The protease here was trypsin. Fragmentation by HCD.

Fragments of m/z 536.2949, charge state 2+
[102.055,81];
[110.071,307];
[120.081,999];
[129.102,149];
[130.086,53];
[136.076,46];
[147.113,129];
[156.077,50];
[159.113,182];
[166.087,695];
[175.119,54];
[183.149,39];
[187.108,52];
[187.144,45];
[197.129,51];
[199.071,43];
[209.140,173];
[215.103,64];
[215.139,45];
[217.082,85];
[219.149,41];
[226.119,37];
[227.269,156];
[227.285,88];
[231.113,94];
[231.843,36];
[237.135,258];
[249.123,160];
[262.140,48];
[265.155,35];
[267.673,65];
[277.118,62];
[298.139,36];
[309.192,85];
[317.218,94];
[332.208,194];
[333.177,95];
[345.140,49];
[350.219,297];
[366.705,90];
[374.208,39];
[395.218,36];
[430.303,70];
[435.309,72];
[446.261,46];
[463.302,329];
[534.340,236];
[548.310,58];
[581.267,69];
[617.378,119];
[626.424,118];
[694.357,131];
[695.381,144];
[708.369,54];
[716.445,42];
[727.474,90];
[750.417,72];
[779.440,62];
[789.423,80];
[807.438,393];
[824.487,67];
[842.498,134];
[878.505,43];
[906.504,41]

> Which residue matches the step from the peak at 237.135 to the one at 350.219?
Difference 113.084, in line with leucine or isoleucine (L/I) (residue mass 113.084).

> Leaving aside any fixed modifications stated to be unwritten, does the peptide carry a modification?
No, none.

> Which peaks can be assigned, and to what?
y1	166.087
y2	265.155
b2	237.135
b3	350.219
b4	463.302
b5	534.340
b5^2	267.673
b7	750.417
b8	807.438
b9	906.504
b3-H2O	332.208
b6-H2O	617.378
b6-H2O^2	309.192
b7-H2O^2	366.705
b8-H2O	789.423
b8-H2O^2	395.218
a2	209.140
a4	435.309
a8	779.440
a9	878.505
int TD-H2O	199.071
int TD	217.082
int ATDG	345.140
imm H	110.071
imm F	120.081

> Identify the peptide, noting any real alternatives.
HVLIATDGVF
Estimated confidence: very high, 99%

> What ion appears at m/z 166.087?
The peak at m/z 166.087 is assigned to y1, which represents the last residue (F), charge 1+.

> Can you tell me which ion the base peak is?
The peak at m/z 120.081 comes from imm F, that is, the immonium ion of phenylalanine.